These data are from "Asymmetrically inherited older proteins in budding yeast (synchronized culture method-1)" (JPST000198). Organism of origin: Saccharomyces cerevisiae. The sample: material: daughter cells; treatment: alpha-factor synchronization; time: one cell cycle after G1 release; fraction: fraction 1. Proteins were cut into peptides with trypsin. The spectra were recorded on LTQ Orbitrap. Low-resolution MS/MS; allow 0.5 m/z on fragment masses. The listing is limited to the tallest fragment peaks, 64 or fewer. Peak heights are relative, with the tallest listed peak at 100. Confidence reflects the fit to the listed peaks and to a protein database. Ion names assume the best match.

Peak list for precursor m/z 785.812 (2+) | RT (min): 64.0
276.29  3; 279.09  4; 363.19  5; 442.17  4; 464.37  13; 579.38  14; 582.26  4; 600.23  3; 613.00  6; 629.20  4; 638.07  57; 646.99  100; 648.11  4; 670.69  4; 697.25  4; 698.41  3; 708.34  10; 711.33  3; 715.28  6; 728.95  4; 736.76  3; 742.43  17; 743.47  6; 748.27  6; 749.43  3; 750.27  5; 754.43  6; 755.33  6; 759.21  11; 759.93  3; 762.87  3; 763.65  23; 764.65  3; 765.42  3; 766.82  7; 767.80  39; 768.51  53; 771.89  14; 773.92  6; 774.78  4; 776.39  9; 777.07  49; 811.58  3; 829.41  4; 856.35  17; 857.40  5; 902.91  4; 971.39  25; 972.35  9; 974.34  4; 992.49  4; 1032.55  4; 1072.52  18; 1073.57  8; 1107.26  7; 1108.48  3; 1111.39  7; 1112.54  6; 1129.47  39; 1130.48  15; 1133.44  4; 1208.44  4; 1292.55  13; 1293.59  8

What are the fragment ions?
276.29 -> y(2) | 279.09 -> b(2) | 363.19 -> y(3) | 442.17 -> b(3) | 464.37 -> y(4) | 579.38 -> y(5) | 582.26 -> b(5)-H2O | 600.23 -> b(5) | 638.07 -> y(11)-H2O^2+ | 646.99 -> y(11)^2+ | 697.25 -> b(6)-H2O | 715.28 -> b(6) | 742.43 -> y(6) | 743.47 -> y(6) iso1 | 777.07 -> p-H2O^2+ | 829.41 -> b(7) | 856.35 -> y(7) | 857.40 -> y(7) iso1 | 971.39 -> y(8) | 972.35 -> y(8) iso1 | 974.34 -> b(8)-H2O | 992.49 -> b(8) | 1072.52 -> y(9) | 1073.57 -> y(9) iso1 | 1111.39 -> y(10)-H2O | 1129.47 -> y(10) | 1130.48 -> y(10) iso1 | 1208.44 -> b(10) | 1292.55 -> y(11) | 1293.59 -> y(11) iso1

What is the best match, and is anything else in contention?
YDYGTDNYDTSEK, probability 99%

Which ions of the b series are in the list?
b2, b3, b5, b6, b7, b8 and b10.

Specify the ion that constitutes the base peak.
For m/z 646.99, the assignment is y(11)^2+: the last 11 residues (YGTDNYDTSEK), charge 2+.

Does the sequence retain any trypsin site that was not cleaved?
None were missed.

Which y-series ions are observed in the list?
y2, y3, y4, y5, y6, y7, y8, y9, y10 and y11.